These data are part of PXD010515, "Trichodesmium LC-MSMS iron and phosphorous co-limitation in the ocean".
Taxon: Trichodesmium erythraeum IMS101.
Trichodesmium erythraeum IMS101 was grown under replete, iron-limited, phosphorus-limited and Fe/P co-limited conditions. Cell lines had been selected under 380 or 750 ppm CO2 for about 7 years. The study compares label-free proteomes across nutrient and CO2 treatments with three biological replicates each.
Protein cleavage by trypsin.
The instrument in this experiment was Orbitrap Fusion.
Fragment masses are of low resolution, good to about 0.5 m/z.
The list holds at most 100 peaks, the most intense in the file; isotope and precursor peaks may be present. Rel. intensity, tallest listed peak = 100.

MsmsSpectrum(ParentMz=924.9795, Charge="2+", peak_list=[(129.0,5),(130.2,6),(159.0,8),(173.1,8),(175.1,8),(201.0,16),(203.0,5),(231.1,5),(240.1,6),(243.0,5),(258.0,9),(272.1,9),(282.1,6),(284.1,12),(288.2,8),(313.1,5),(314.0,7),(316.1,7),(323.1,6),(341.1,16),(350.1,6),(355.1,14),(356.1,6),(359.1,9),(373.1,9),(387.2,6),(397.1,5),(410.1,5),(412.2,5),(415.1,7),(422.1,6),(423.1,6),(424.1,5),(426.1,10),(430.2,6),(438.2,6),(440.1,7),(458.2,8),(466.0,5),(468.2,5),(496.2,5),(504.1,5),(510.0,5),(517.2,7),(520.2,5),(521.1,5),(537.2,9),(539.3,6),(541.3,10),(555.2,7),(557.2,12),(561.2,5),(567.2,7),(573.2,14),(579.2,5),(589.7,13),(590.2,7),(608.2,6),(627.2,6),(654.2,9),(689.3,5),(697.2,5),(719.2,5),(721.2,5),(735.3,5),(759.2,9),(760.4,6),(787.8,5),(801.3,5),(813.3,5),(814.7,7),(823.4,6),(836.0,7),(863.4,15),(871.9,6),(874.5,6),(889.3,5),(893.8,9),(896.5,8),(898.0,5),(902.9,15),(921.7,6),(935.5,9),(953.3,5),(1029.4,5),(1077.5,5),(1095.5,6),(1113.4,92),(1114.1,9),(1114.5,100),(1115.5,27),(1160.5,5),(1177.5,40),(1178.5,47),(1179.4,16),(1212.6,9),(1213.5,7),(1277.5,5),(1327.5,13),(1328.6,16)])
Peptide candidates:
#1 SLGTVDVPQEAFM(ox)AVLR, probability 0.99
Theoretical neutral mass: 1847.9451 Da; Error: -0.4 ppm; Explained intensity: 20%; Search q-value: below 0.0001; Protein's organism: Trichodesmium erythraeum
Peak assignments:
mz,ion
175.1,y1
288.2,y2
387.2,y3
823.4,y7
1177.5,y10
589.7,y10^2
201.0,b2
258.0,b3
359.1,b4
573.2,b6
735.3,y6-17
935.5,y8-17
1160.5,y10-17
240.1,b3-18
341.1,b4-18
555.2,b6-18
654.2,b7-18
173.1,a2
430.2,a5